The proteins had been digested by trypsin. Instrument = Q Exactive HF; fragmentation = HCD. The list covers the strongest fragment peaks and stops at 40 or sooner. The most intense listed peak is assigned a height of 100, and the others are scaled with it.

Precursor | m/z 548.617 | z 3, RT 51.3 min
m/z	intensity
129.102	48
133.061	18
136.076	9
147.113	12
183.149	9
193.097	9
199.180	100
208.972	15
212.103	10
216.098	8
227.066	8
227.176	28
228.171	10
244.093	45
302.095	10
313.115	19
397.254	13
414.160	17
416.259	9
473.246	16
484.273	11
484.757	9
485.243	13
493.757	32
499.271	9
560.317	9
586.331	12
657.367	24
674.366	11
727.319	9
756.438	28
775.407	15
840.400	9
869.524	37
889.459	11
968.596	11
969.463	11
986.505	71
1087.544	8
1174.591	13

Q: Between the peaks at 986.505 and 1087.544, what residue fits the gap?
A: That is a gap of 101.039, so it matches threonine (T) (residue mass 101.048).

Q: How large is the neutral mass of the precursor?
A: Computed: 1642.829 Da. Method: (m/z − 1.00728) × 3.

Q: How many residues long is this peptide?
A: Residue count: 14.

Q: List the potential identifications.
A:
1. LLDQSTPNTNYHIK | 99%

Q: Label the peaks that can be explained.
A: 147.113 (y1); 397.254 (y3); 560.317 (y4); 674.366 (y5); 775.407 (y6); 889.459 (y7); 986.505 (y8); 493.757 (y8^2); 1087.544 (y9); 1174.591 (y10); 227.176 (b2); 129.102 (y1-H2O); 969.463 (y8-NH3); 484.757 (y8-H2O^2); 485.243 (y8-NH3^2); 199.180 (a2); 212.103 (internal-PN); 216.098 (internal-QS); 244.093 (internal-DQ); 727.319 (internal-PNTNYH); 136.076 (immonium Y)
Further peaks fit a co-eluting peptide: KVIVALPNSR (2+), giving 228.171 (b2); 473.246 (y4); 586.331 (y5); 657.367 (y6); 756.438 (y7); 869.524 (y8)